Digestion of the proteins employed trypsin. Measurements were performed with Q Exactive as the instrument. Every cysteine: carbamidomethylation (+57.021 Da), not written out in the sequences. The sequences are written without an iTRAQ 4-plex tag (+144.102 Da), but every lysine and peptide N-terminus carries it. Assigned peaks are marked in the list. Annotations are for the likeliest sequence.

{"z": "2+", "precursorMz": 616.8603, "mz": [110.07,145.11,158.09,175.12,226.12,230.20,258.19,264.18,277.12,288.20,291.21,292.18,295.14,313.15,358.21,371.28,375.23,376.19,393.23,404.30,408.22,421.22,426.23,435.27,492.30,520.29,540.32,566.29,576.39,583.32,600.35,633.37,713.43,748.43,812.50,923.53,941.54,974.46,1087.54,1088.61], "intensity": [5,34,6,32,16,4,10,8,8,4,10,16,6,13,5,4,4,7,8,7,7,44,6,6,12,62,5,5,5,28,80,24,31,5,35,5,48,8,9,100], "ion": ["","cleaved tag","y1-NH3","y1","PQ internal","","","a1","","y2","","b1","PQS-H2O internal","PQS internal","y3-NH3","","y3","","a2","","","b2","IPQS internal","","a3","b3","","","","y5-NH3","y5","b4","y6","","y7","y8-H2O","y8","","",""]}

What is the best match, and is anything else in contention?
FEVIPQSIR [99%]

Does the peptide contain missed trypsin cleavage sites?
The peptide contains none.

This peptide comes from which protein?
Transmembrane 9 superfamily member 4 (Tm9sf4, Q8BH24), residues 208 to 216.